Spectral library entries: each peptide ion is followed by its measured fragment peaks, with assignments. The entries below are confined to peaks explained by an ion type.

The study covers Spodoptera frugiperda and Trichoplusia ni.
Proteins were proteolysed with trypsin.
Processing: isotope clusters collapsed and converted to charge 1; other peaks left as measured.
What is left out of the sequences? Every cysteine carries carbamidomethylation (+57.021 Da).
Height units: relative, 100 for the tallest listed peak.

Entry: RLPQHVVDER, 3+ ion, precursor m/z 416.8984
110.071; 100 = imm(H)
112.087; 4 = imm(R-NH3)
157.108; 4 = y1-H2O
158.092; 4 = y1-NH3
175.119; 24 = y1
198.123; 2 = int PQ-CO
209.139; 5 = int HV-CO
217.081; 1 = int DE-CO
226.118; 7 = int PQ
237.134; 4 = int HV
242.197; 3 = a2
245.076; 2 = int DE
253.165; 3 = b2-NH3
270.192; 13 = b2
286.150; 3 = y2-H2O
287.134; 5 = y2-NH3
304.161; 74 = y2
367.244; 2 = b3
402.160; 3 = y3-NH3
419.186; 6 = y3
467.308; 20 = a4
478.279; 3 = b4-NH3
495.303; 55 = b4
518.256; 19 = y4
604.367; 21 = a5
615.334; 9 = b5-NH3
617.324; 16 = y5
632.362; 32 = b5
703.436; 3 = a6
731.431; 3 = b6
754.382; 7 = y6
945.528; 2 = b8
Assignment confidence: 0.99

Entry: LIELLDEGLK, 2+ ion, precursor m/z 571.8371
129.102; 7 = y1-H2O
130.086; 4 = y1-NH3
147.113; 11 = y1
187.071; 2 = int EG
199.180; 100 = a2
215.139; 10 = int IE-CO
225.123; 2 = int IE-H2O
227.175; 26 = b2
229.118; 5 = int LD
243.134; 12 = int IE
245.077; 4 = int DE
260.197; 4 = y2
300.155; 2 = int EGL
302.098; 12 = int DEG
317.218; 22 = y3
338.207; 3 = b3-H2O
342.202; 2 = int LLD
356.218; 11 = b3
358.161; 2 = int LDE
415.182; 7 = int LDEG
428.251; 8 = y4-H2O
446.261; 24 = y4
471.245; 2 = int ELLD
543.277; 1 = y5-H2O
561.288; 18 = y5
674.371; 18 = y6
787.455; 19 = y7
898.486; 13 = y8-H2O
916.498; 38 = y8
1029.581; 6 = y9
Assignment confidence: 0.99

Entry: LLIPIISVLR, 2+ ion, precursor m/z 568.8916
158.093; 1 = y1-NH3
175.119; 11 = y1
183.149; 24 = int IP-CO
199.180; 45 = a2
201.123; 1 = int IS
211.144; 17 = int IP
227.175; 51 = b2
271.175; 3 = y2-NH3
288.201; 2 = y2
324.228; 4 = int LIP
387.271; 1 = y3
411.261; 3 = int PIIS
474.303; 10 = y4
510.325; 2 = int PIISV
587.386; 31 = y5
700.470; 11 = y6
779.513; 2 = y7-H2O
780.499; 3 = y7-NH3
797.522; 100 = y7
910.606; 9 = y8
Assignment confidence: 0.99

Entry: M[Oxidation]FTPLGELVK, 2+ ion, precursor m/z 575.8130
120.081; 62 = imm(F)
129.102; 41 = y1-H2O
130.086; 33 = y1-NH3
147.113; 52 = y1
231.113; 73 = b2-CH4SO
246.181; 14 = y2
267.116; 74 = a2
268.165; 9 = int PLG
282.145; 11 = int LGE-H2O
295.111; 88 = b2
300.155; 25 = int LGE
332.160; 29 = b3-CH4SO
359.267; 14 = y3
396.158; 17 = b3
397.207; 40 = int PLGE
399.226; 8 = int GELV
510.293; 32 = int PLGEL
545.330; 29 = y5
609.361; 14 = int PLGELV
658.414; 12 = y6
755.466; 100 = y7
856.516; 24 = y8
Assignment confidence: 0.99

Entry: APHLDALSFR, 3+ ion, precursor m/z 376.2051
110.071; 32 = imm(H)
112.087; 3 = imm(R-NH3)
120.081; 66 = imm(F)
141.102; 3 = a2
158.092; 11 = y1-NH3
175.119; 48 = y1
183.113; 2 = int LS-H2O
201.123; 9 = int LS
205.113; 3 = y3++
223.155; 6 = int HL-CO
229.117; 8 = int LD
235.120; 25 = int PH
251.149; 11 = int HL
288.148; 10 = b3-H2O
305.159; 6 = y2-NH3
306.156; 6 = b3
322.187; 21 = y2
348.203; 4 = int PHL
366.176; 12 = int HLD
392.192; 5 = y3-NH3
409.219; 100 = y3
437.214; 7 = int HLDA
463.229; 11 = int PHLD
516.255; 5 = b5-H2O
522.305; 11 = y4
534.265; 19 = b5
577.309; 11 = a6
593.340; 6 = y5
605.303; 17 = b6
708.367; 6 = y6
821.450; 9 = y7
958.508; 6 = y8
Assignment confidence: 0.99

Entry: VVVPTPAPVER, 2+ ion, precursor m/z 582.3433
158.093; 20 = y1-NH3
171.149; 49 = a2
175.119; 78 = y1
199.144; 84 = b2
500.284; 26 = y4
668.373; 100 = y6
769.423; 10 = y7
848.464; 17 = y8-H2O
866.473; 93 = y8
965.540; 9 = y9
Assignment confidence: 0.99